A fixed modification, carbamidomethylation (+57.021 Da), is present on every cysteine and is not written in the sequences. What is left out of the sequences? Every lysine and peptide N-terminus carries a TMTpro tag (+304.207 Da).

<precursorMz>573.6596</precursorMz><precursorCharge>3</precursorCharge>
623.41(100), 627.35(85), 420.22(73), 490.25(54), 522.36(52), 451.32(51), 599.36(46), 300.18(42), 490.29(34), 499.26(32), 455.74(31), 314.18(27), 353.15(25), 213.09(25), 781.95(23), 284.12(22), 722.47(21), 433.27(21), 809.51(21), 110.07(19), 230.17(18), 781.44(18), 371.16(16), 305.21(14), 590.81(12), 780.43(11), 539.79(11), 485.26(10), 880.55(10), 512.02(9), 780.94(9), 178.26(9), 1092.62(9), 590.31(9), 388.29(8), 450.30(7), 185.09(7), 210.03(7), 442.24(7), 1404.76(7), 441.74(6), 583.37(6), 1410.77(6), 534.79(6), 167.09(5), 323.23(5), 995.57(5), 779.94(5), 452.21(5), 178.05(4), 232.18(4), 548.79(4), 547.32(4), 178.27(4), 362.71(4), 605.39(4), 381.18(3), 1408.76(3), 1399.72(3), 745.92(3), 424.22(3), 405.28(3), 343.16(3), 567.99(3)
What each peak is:
- y1, 451.32
- y2, 522.36
- y3, 623.41
- y4, 722.47
- y5, 809.51
- y6, 880.55
- y7, 995.57
- y8, 1092.62
- b1, 433.27
- b2, 490.29
- b3, 627.35
- b3^2, 314.18
- b4^2, 362.71
- b5^2, 420.22
- b6^2, 455.74
- b7^2, 499.26
- b8^2, 548.79
- y3-H2O, 605.39
- b7-H2O^2, 490.25
- b8-H2O^2, 539.79
- b9-H2O^2, 590.31
- a1, 405.28
- a3, 599.36
- PD-CO internal, 185.09
- PD internal, 213.09
- PDA internal, 284.12
- PDAS internal, 371.16
- Imm-H, 110.07
- whole tag, 305.21
- b9-H2O^2 isotope, 590.81
Candidate sequences:
1. QGHPDASVTAK (very high)
Molecular formula: C62[13C]14H125N17[15N]4O23
Explained intensity: 74%
Cleavages seen: 10 of 10
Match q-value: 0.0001
Protein match: Nascent polypeptide-associated complex subunit alpha, muscle-specific form (Naca, P70670)
Protein's organism: Mus musculus
Observed mass: 1717.957 Da
Order not shown by the fragments: none

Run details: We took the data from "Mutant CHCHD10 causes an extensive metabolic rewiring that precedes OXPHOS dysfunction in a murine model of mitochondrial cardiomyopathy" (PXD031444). Species sampled: Mus musculus. The sample: material: heart. Protease: trypsin. Tandem mass spectra were obtained on Orbitrap Fusion Lumos by means of HCD fragmentation.